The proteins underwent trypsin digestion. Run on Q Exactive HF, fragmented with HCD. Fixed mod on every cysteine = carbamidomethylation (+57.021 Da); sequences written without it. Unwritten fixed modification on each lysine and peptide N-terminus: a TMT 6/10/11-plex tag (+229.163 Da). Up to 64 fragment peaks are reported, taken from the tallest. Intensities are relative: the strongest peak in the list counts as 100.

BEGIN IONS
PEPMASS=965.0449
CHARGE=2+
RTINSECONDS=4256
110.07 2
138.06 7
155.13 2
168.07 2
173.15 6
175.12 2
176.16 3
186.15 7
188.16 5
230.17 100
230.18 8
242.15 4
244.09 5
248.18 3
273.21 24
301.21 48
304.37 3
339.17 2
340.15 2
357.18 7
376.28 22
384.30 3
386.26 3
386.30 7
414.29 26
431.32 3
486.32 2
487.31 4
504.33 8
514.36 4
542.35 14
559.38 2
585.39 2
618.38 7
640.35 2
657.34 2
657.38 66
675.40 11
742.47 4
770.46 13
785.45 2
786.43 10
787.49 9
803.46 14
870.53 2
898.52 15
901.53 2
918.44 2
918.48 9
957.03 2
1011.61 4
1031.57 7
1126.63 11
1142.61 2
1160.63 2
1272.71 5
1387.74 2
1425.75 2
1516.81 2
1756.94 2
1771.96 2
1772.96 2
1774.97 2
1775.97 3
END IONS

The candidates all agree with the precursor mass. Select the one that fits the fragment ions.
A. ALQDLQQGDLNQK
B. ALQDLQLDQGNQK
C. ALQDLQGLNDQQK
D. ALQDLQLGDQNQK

B

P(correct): 0.99
Peak identities: 230.17 cleaved tag, 242.15 int. LQ, 244.09 int. QD, 273.21 a1, 301.21 b1, 357.18 int. LQD, 376.28 y1, 386.30 a2, 414.29 b2, 486.32 y2-H2O, 487.31 y2-NH3, 504.33 y2, 514.36 a3, 542.35 b3, 618.38 y3, 640.35 b4-NH3, 657.38 b4, 675.40 y4, 742.47 a5, 770.46 b5, 786.43 y5-NH3, 803.46 y5, 870.53 a6, 898.52 b6, 918.48 y6, 1011.61 b7, 1031.57 y7, 1126.63 b8, 1142.61 y8-NH3, 1272.71 y9, 1387.74 y10, 1425.75 b11